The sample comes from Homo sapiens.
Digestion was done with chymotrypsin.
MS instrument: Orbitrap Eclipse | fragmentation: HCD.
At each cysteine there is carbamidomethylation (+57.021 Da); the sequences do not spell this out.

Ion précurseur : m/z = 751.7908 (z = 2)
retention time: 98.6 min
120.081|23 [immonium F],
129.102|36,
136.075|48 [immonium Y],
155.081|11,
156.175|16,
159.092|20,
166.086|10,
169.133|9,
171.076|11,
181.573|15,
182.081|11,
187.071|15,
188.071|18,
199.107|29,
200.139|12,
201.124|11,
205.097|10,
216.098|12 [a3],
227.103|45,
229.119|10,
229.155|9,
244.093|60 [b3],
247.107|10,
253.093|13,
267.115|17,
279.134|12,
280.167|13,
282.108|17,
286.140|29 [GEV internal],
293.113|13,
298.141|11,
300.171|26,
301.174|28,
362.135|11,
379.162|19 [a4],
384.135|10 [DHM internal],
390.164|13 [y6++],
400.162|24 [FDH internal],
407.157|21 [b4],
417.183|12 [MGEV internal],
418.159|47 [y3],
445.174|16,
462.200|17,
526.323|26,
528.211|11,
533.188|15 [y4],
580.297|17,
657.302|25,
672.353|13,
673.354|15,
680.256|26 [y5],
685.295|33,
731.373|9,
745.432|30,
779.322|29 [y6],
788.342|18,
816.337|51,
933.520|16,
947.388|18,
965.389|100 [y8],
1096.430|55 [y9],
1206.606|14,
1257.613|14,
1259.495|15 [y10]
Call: GGEYMGEVFDHMM
ID confidence: very high, 99%
Modifications: none; Precursor mass error: -0.4 ppm; Explained intensity: 41%; Neutral mass: 1501.567 Da; Termini: one end was not made by the enzyme; Order not shown by the fragments: G1-E3, G6-E7, H11-M13